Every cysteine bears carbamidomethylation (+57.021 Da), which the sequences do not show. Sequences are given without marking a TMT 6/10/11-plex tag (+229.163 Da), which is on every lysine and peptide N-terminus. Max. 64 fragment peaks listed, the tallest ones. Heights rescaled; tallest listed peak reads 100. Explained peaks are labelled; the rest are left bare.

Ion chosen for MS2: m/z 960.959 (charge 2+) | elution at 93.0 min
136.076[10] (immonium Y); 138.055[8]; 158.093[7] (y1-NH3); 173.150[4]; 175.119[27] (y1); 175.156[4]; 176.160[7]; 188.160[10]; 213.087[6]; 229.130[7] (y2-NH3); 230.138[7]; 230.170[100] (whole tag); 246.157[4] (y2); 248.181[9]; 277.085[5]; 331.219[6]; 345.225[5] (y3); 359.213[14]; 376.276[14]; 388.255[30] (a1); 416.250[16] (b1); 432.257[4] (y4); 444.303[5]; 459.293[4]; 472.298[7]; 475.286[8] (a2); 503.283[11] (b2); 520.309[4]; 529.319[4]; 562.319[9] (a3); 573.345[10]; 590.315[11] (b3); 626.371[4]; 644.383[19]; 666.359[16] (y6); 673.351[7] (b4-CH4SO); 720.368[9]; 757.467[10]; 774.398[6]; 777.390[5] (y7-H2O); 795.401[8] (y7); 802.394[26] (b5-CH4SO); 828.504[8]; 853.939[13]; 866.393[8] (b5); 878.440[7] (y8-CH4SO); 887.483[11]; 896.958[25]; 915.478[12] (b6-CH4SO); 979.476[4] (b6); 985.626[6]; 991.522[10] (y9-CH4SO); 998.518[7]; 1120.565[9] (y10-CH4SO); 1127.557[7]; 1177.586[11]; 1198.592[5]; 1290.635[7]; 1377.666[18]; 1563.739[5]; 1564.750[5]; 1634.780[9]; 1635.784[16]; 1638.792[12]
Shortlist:
* WSSM(+15.99)EIM(+15.99)EAYSVAR | 0.99
Molecular formula: C80[13C]4H130N19[15N]O27S2
Theoretical neutral mass: 1919.8960 Da
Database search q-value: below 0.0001
Species: Mus musculus
Measured neutral mass: 1919.903 Da

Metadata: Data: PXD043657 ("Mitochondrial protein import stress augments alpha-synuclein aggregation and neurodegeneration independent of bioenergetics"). The sample was sourced from Mus musculus. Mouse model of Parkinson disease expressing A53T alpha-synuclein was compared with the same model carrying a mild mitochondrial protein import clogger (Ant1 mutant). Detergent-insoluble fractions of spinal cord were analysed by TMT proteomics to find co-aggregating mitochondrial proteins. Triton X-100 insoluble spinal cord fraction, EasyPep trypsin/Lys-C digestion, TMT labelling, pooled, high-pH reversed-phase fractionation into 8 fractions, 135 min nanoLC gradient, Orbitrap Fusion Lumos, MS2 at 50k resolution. Digest: trypsin. What were the spectra measured on? Orbitrap Fusion Lumos.